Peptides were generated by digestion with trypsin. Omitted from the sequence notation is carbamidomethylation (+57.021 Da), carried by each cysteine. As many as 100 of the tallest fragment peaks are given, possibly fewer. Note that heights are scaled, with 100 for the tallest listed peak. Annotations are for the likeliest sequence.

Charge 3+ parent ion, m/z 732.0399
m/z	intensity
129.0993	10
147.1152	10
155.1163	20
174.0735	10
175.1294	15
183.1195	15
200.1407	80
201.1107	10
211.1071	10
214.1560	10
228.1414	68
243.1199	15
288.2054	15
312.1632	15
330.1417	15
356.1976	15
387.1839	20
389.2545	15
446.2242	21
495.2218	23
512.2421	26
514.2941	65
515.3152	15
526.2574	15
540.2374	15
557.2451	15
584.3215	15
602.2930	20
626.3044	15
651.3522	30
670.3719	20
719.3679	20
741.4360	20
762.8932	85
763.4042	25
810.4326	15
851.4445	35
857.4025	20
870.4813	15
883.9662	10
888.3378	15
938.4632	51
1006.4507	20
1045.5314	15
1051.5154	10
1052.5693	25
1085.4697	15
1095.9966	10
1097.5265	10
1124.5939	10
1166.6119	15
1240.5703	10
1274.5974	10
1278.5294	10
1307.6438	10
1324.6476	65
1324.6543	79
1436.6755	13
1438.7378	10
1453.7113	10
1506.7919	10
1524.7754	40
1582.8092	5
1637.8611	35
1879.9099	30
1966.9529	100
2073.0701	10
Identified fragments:
m/z 200.1407: a2
m/z 211.1071: b2-NH3
m/z 288.2054: y2
m/z 330.1417: int. SNQ
m/z 514.2941: y4
m/z 540.2374: b5-NH3
m/z 651.3522: y5
m/z 719.3679: y13++
m/z 762.8932: y14++
m/z 810.4326: y15-H2O++
m/z 851.4445: y7
m/z 870.4813: b8
m/z 938.4632: y8
m/z 1307.6438: y12-NH3
m/z 1324.6476: y12
m/z 1524.7754: y14
m/z 1637.8611: y15
m/z 1966.9529: y18
Proposed peptide: NISNQLSIGTDISAEHPELR
P(correct): 99%
Not ruled out: none
Elemental formula: C92H152N28O34
Theoretical neutral mass: 2193.1026 Da
Explained intensity: 45%
Bond coverage: 10 of 19